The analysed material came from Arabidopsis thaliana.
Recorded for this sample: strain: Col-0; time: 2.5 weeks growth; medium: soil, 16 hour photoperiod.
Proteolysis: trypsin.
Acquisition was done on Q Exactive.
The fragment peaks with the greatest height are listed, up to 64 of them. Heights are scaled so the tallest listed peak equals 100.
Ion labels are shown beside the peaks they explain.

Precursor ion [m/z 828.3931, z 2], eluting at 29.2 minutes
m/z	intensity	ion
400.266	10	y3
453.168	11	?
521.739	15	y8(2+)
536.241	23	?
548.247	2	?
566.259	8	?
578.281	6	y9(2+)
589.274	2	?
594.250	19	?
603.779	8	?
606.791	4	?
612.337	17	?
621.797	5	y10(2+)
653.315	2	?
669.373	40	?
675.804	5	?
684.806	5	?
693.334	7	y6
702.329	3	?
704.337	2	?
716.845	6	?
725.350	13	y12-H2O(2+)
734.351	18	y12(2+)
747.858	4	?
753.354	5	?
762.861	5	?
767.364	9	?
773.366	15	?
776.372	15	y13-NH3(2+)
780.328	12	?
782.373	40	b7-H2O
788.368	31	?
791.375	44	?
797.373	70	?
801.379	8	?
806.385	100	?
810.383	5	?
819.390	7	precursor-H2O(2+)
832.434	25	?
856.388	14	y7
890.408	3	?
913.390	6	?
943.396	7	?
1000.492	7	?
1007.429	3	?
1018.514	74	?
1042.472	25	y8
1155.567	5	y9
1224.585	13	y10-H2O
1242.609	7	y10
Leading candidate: STPQSIWYGPDRPK + an aluminium ion in place of three protons (+23.958 Da) (site open)
How sure: high, 90%